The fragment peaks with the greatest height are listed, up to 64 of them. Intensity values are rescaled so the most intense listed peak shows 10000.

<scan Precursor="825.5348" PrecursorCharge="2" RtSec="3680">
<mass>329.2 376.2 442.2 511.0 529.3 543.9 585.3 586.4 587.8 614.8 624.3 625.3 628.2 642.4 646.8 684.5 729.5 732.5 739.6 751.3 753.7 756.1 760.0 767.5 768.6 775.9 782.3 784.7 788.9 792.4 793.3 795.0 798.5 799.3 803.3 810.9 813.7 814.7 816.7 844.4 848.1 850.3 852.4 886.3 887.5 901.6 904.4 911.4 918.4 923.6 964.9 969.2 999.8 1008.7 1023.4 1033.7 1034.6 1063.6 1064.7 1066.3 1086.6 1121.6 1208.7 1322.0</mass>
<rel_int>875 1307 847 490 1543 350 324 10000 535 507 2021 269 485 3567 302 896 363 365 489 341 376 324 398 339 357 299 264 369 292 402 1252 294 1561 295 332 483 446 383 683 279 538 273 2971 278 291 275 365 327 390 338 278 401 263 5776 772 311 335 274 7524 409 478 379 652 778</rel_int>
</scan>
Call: (+229.16)-VLSLPLPDPLK(+229.16) (almost certain)
Mods: a TMT 6/10/11-plex tag on the N-terminus and a TMT 6/10/11-plex tag on K11
Source protein: Protein-L-isoaspartate O-methyltransferase domain-containing protein 2 (PCMTD2, Q9NV79)
Location: 342-352
Species: Homo sapiens
Order taken from the database: P7-D8, P9-L10
Fragment annotation: 329.2 b(1) | 376.2 y(1) | 442.2 b(2) | 529.3 b(3) | 586.4 y(3) | 624.3 b(4)-H2O | 625.3 b(4)-H2O+i | 642.4 b(4) | 684.5 y(4)-NH3 | 739.6 b(5) | 798.5 y(5) | 799.3 y(5)+i | 852.4 b(6) | 1008.7 y(7) | 1064.7 b(8) | 1121.6 y(8) | 1208.7 y(9)

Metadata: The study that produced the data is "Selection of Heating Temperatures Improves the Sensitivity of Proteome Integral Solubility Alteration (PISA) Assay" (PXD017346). Source organism: Homo sapiens. Conditions of this sample: material: cell line lysate. The digest was prepared with trypsin. MS2 spectra: CID, acquired on Orbitrap Fusion. Fragments were measured at unit resolution, so match them within 0.5 m/z.